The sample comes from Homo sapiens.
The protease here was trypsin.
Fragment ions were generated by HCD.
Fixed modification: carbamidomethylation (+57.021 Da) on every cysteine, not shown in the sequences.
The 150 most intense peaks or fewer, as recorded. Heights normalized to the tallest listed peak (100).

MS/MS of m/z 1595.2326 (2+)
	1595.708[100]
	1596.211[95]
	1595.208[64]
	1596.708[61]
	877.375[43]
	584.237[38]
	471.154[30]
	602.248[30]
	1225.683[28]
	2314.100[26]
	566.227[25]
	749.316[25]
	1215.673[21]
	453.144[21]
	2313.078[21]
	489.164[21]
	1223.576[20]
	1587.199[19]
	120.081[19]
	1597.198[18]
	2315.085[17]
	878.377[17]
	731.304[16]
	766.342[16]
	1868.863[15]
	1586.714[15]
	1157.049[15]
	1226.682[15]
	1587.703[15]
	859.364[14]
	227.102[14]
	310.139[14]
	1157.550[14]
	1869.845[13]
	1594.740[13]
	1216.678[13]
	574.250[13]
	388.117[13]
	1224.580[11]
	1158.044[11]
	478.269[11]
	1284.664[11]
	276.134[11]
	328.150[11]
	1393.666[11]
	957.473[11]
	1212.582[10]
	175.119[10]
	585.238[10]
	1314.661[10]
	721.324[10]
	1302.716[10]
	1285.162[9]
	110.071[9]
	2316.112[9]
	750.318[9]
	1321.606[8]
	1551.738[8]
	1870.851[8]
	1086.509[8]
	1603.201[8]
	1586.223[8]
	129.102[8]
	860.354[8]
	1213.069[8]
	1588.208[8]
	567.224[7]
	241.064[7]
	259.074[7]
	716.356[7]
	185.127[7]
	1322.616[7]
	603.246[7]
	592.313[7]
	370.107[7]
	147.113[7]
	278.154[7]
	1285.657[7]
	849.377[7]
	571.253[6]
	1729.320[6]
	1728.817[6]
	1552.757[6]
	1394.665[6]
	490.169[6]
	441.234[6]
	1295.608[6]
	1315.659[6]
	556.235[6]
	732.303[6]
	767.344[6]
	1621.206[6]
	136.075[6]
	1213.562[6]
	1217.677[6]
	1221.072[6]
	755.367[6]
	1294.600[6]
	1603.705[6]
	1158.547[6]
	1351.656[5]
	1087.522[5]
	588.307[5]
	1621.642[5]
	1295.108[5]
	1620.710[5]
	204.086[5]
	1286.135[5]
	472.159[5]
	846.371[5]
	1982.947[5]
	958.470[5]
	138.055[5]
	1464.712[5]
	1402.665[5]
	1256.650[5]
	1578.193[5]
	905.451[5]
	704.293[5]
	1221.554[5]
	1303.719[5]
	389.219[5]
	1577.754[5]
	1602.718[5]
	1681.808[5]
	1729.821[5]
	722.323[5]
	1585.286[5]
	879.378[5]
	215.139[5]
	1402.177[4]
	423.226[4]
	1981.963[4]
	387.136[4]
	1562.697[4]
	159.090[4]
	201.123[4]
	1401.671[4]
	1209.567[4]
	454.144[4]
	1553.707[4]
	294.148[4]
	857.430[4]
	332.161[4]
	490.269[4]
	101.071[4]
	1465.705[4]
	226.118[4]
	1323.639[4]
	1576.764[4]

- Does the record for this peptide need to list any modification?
  Affirmative: deamidation on Q7.

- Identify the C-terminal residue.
  The residue is lysine (K).

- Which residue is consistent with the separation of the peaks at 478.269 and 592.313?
  The observed gap, 114.044, agrees with the residue mass of asparagine (N), 114.043.

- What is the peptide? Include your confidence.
  CPETLFQ(+0.98)PSFIGMESAGIHETTYNSIMK (prob. 0.99)

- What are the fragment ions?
  110.071 -> immonium H, 120.081 -> immonium F, 129.102 -> y1-H2O, 136.075 -> immonium Y, 147.113 -> y1, 278.154 -> y2, 310.139 -> internal PET-H2O, 328.150 -> internal PET, 332.161 -> internal PSF, 387.136 -> b3, 441.234 -> internal PETL, 478.269 -> y4, 592.313 -> y5, 755.367 -> y6, 849.377 -> a7, 859.364 -> b7-H2O, 860.354 -> b7-NH3, 877.375 -> b7, 878.377 -> b7 M+1, 879.378 -> b7 M+2, 957.473 -> y8, 958.470 -> y8 M+1, 1086.509 -> y9, 1087.522 -> y9 M+1, 1157.049 -> y21²⁺, 1157.550 -> y21²⁺ M+1, 1158.044 -> y21²⁺ M+2, 1158.547 -> y21²⁺ M+3, 1212.582 -> y22-H2O²⁺, 1213.069 -> y22-NH3²⁺, 1213.562 -> y22-NH3²⁺ M+1, 1221.554 -> y22²⁺, 1223.576 -> y10, 1224.580 -> y10 M+1, 1321.606 -> b11, 1322.616 -> b11 M+1, 1351.656 -> y24²⁺, 1393.666 -> y12, 1394.665 -> y12 M+1, 1464.712 -> y13, 1465.705 -> y13 M+1, 1551.738 -> y14, 1586.223 -> prec-H2O²⁺, 1586.714 -> prec-H2O²⁺ M+1, 1868.863 -> y17, 1981.963 -> y18, 2313.078 -> y21, 2314.100 -> y21 M+1, 2315.085 -> y21 M+2